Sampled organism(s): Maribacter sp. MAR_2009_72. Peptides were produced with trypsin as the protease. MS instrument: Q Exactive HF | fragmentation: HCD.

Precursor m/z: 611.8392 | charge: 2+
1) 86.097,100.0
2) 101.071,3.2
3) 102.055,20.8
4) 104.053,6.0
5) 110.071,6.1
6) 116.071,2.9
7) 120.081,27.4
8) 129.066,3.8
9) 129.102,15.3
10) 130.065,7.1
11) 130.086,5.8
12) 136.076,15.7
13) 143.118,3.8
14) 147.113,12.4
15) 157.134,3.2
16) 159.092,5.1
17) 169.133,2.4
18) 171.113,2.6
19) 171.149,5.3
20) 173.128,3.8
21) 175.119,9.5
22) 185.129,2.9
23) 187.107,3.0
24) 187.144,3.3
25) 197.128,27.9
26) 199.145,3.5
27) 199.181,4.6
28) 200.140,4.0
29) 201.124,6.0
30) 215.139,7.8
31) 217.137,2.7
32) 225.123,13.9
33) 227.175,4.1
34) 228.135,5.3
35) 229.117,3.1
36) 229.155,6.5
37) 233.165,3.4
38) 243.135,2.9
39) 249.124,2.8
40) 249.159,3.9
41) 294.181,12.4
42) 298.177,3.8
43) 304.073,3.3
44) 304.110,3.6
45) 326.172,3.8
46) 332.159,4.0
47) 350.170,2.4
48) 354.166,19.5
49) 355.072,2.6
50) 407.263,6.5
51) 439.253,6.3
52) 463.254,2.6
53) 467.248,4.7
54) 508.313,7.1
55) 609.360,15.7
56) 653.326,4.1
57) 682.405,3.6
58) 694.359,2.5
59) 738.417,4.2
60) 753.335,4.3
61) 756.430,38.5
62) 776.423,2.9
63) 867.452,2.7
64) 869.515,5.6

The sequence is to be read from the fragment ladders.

Taking the precursor at m/z 611.8392 with its charge of 2+, we get a neutral mass of 1221.664 Da.

y series, read from the C-terminus, starting from water plus a proton (19.018):
y1 147.113: +128.095 = K
y2 294.181: +147.068 = F
y3 407.263: +113.082 = L/I
y4 508.313: +101.050 = T
y5 609.360: +101.047 = T
y6 756.430: +147.070 = F
y7 869.515: +113.085 = L/I
Remainder from the last y ion to MH+: 353.16 = unidentified residues

The b-ion series, read from the N-terminus, with a start of 1.007 (one proton):
b? 225.123: +224.116 = unidentified residues
b? 354.166: +129.043 = E
b? 467.248: +113.082 = L/I

Reading, N- to C-terminus: <224.116>ELFTTLFK (unresolved stretches are given as masses). Each L may be isoleucine.

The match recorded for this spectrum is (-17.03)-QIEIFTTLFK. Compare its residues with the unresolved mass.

(-17.03)-QI weighs 224.116, for the gap of 224.116.
Total: 1221.665 Da calculated, 1221.664 Da from the precursor.

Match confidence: high, 99%
Assigned peaks:
- y1, 147.11
- y2, 294.18
- y3, 407.26
- y4, 508.31
- y5, 609.36
- y6, 756.43
- y7, 869.52
- b2, 225.12
- b3, 354.17
- b4, 467.25
- y1-H2O, 129.10
- y1-NH3, 130.09
- y6-H2O, 738.42
- a2, 197.13
- a3, 326.17
- a4, 439.25
- internal-TL-CO, 187.14
- internal-TL, 215.14
- internal-IE, 243.14
- internal-FT, 249.12
- internal-FTT-H2O, 332.16
- internal-FTT, 350.17
- internal-IFTT, 463.25
- Imm-L/I, 86.10
- Imm-Q, 101.07
- Imm-E, 102.06
- Imm-F, 120.08